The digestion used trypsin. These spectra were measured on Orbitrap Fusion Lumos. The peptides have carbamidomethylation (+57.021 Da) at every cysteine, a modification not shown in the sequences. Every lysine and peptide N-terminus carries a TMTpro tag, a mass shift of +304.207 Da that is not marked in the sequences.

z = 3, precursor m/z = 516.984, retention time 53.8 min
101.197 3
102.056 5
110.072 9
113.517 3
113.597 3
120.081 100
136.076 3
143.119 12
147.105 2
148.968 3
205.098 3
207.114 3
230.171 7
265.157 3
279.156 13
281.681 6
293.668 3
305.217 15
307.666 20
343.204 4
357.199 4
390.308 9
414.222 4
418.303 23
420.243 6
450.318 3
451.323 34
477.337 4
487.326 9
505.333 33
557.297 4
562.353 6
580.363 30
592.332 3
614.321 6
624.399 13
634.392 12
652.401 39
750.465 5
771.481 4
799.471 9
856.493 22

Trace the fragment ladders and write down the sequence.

Precursor at m/z 516.984 and 3+, hence neutral mass 1547.930 Da.

y-ion ladder, read starting at the C-terminus, from H2O plus a proton (19.018):
y1 451.323: +432.305 = K(+304.21)
y2 580.363: +129.040 = E
y4 750.465: +170.102 = a gap consistent with A + V, or G + L/I
MH+ exceeds the last y ion by 798.47, corresponding to an unassigned stretch

b ladder as read from the N-terminus, with a proton (1.007) as the base:
b1 418.303: +417.296 = L/I with the terminal +304.21
b2 505.333: +87.030 = S
b3 652.401: +147.068 = F
b4 799.471: +147.070 = F
b5 856.493: +57.022 = G
From the final b ion to the full peptide (MH+, water subtracted): 674.43 = an unassigned stretch

From b 856.493, y 580.363 and the neutral mass: 113.09 = L/I

Sequence matched: LSFFGLEK (theoretical mass 1547.921 Da). The mass differences alone cannot distinguish L from I.

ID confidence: 99%
Peak assignments:
120.081 → imm. F
652.401 → b3
451.323 → y1
505.333 → b2
580.363 → y2
418.303 → b1
856.493 → b5
305.217 → tag ion
624.399 → a3
634.392 → b3-H2O
390.308 → a1
799.471 → b4
487.326 → b2-H2O
562.353 → y2-H2O
281.681 → y2-H2O++
102.056 → imm. E
750.465 → y4
477.337 → a2
771.481 → a4
205.098 → internal FG